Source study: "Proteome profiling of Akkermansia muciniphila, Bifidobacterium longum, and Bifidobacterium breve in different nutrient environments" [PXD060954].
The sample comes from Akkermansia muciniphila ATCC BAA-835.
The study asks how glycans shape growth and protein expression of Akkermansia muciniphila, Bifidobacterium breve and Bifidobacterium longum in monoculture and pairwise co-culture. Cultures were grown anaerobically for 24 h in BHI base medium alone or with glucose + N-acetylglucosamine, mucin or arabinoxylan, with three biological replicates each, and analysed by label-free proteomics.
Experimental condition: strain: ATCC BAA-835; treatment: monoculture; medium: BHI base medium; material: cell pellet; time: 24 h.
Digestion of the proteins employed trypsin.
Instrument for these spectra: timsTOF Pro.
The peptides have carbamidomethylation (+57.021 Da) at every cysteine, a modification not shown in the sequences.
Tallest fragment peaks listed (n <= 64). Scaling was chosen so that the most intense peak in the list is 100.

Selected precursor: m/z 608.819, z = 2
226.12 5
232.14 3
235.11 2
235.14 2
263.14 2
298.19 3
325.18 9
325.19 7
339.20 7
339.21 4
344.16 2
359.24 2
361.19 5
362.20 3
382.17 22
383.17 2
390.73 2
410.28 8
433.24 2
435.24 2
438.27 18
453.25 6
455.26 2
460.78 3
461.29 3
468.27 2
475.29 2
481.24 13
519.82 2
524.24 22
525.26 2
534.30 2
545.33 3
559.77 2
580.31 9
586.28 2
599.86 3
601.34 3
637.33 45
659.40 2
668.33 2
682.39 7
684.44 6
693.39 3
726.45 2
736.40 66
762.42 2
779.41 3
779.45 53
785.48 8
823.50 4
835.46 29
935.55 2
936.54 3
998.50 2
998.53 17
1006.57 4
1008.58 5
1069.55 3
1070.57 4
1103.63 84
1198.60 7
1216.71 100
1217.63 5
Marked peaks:
y2: 232.14
y3-NH3: 344.16
y3: 361.19
int YVV: 362.20
b3: 382.17
int AYVV: 433.24
a4: 453.25
int YVVL: 475.29
b4: 481.24
y4: 524.24
b5: 580.31
y5: 637.33
b6: 693.39
y6: 736.40
y7: 835.46
y8: 998.53
y9: 1069.55
Peptide call: FAYVVLYEGR
How sure: firm, 99%
Backbone bonds with an ion: 8 of 9
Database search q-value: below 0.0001